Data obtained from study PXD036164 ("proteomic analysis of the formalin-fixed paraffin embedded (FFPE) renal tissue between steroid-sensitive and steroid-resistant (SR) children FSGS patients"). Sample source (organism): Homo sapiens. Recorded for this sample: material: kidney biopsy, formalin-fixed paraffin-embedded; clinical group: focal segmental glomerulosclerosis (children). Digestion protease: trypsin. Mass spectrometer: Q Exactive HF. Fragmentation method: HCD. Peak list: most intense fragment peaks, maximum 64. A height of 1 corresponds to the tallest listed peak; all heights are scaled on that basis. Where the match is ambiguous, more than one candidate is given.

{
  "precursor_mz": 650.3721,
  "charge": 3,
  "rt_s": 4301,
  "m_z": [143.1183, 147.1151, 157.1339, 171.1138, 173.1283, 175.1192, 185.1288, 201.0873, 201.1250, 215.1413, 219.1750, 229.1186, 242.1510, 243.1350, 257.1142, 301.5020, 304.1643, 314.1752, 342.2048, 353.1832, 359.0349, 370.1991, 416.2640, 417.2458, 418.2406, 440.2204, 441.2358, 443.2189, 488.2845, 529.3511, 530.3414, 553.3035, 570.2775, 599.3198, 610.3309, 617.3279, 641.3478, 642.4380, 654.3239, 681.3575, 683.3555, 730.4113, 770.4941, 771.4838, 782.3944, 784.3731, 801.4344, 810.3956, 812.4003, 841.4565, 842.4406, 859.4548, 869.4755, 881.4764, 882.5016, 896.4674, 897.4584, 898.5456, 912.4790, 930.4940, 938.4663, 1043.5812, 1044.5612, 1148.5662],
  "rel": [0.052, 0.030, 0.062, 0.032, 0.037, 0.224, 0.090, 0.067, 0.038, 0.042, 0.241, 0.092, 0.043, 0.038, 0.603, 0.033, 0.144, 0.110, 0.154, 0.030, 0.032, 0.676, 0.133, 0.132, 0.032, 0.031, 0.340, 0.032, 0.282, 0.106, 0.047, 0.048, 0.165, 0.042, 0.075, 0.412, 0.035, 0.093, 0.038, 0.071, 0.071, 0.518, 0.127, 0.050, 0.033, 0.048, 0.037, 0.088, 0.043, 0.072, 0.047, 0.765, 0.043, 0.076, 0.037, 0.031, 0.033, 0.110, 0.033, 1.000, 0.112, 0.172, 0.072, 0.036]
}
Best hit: (+57.02)-VPADLGAEAGLQQLLGALR
Estimated probability: 40%
Peak identities:
y1: 175.1192
y4: 416.2640
b4: 440.2204
y5: 529.3511
b5: 553.3035
b6: 610.3309
y6: 642.4380
b7: 681.3575
y7: 770.4941
b8: 810.3956
y8: 898.5456
b10: 938.4663